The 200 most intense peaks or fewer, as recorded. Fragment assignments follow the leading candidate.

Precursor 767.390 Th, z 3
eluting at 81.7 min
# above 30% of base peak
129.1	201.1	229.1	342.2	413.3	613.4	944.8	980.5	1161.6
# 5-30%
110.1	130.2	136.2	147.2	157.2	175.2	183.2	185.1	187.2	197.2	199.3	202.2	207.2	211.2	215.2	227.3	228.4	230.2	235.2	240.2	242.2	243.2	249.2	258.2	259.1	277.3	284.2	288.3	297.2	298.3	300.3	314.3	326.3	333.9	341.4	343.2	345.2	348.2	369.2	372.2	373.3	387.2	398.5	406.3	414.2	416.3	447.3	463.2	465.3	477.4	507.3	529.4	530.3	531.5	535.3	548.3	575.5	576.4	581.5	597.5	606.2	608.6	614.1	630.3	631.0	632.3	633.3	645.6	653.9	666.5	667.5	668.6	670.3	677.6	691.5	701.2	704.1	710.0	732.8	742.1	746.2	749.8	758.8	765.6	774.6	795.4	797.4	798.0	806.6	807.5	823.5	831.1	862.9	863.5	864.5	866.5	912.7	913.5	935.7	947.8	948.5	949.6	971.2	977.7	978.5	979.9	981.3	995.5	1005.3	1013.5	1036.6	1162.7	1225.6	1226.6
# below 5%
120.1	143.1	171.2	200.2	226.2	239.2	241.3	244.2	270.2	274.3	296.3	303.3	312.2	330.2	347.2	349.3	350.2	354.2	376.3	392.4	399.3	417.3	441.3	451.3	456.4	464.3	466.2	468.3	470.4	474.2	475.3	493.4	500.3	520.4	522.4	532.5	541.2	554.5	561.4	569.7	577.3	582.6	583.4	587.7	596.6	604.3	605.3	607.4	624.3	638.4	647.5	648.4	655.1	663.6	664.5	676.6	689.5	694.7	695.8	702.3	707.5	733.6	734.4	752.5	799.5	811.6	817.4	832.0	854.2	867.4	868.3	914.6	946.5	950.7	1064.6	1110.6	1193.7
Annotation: y1+ +R = 175.2, y2+ +V = 274.3, y3+ +A = 345.2, y4+ +A = 416.3, y5+ +L = 529.4, y6+ +H = 666.5, y6++ = 333.9, y7+ +E = 795.4, y8+ +A = 866.5, y11+ +PDM(+15.99) = 1225.6, y11++ = 613.4, y12++ +K = 677.6, y13++ +E = 742.1, y14++ +E = 806.6, y16++ +YL = 944.8, y18++ +IA = 1036.6, b2+ +DL = 229.1, b3+ +I = 342.2, b4+ +A = 413.3, b5+ +Y = 576.4, b6+ +L = 689.5, y1-H2O+ = 157.2, y9-H2O+ = 995.5, a2+ = 201.1, Imm-H = 110.1, Imm-Y = 136.2, b4+ 13C = 414.2, y4+ 13C = 417.3, y5+ 13C = 530.3, b5+ 13C = 577.3, y6+ 13C = 667.5, y8+ 13C = 867.4, y11+ 13C = 1226.6
Possible peptides:
1) DLIAYLEEKPDM(+15.99)AEHLAAVR (0.99)
Modifications: oxidation on M12 | Calculated mass: 2299.1518 Da | Precursor neutral mass: 2299.148 Da

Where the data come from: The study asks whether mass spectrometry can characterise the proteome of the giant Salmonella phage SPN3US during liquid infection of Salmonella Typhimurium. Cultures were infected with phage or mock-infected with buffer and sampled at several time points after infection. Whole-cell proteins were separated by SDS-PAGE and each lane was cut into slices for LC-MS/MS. The sample: organism: Salmonella enterica serovar Typhimurium; material: cells; medium: M9CA medium with glucose. Protease: trypsin. The spectra were recorded on Orbitrap Fusion Lumos. Fragment m/z values are accurate only to about 0.5.